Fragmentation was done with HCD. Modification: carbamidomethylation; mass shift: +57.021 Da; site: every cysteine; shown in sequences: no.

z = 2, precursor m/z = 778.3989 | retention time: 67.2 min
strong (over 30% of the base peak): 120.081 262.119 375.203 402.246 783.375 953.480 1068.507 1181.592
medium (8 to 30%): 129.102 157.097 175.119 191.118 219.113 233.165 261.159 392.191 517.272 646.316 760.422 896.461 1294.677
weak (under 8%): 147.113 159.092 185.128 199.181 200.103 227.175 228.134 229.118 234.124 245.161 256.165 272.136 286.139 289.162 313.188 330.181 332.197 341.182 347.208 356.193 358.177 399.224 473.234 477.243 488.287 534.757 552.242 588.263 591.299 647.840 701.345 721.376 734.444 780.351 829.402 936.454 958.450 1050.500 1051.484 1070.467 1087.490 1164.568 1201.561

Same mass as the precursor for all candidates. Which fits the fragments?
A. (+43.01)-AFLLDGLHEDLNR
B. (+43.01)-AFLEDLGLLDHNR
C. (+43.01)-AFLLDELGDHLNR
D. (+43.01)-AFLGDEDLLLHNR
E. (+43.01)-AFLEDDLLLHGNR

Chosen: A ((+43.01)-AFLLDGLHEDLNR). The b and y ion matches total 20 for A, 9 for B, 15 for C, 9 for D and 9 for E.

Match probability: 99%
Fragment ions:
175.119	y1
289.162	y2
402.246	y3
517.272	y4
646.316	y5
783.375	y6
392.191	y6^2
896.461	y7
953.480	y8
477.243	y8^2
1068.507	y9
534.757	y9^2
1181.592	y10
591.299	y10^2
1294.677	y11
647.840	y11^2
721.376	y12^2
262.119	b2
375.203	b3
488.287	b4
272.136	y2-NH3
936.454	y8-NH3
1050.500	y9-H2O
1051.484	y9-NH3
1164.568	y10-NH3
234.124	a2
347.208	a3
199.181	LL-CO internal
227.175	LL internal
228.134	LN internal
229.118	LD internal
233.165	FL-CO internal
261.159	FL internal
286.139	LDG internal
399.224	LLDG internal
120.081	Imm-F